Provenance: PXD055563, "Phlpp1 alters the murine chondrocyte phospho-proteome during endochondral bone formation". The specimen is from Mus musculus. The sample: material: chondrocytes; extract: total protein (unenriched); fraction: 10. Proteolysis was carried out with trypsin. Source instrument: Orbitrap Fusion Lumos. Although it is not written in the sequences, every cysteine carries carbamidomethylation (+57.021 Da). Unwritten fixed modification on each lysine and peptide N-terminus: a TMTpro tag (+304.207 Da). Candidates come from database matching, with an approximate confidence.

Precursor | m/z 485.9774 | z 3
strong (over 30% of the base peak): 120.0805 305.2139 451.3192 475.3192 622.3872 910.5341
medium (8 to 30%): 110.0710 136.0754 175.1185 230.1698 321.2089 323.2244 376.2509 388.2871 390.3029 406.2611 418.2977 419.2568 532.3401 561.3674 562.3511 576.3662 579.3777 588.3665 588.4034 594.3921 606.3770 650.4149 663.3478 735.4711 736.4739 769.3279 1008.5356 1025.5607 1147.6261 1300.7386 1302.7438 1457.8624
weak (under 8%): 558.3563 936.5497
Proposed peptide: AVFLAAQK - very strong, 99%
Mods: only the fixed ones
Molecular formula: C56[13C]14H116N12[15N]4O16
Calculated mass: 1454.9106 Da
Mass error: -0.2 ppm
Backbone bonds with an ion: 7 of 7
Precursor neutral mass: 1454.910 Da
Explained peaks: 622.3872 -> b3, 451.3192 -> y1, 475.3192 -> b2, 120.0805 -> imm F, 305.2139 -> cleaved tag, 376.2509 -> b1, 562.3511 -> y2-NH3, 579.3777 -> y2, 650.4149 -> y3, 735.4711 -> b4, 561.3674 -> y2-H2O, 594.3921 -> a3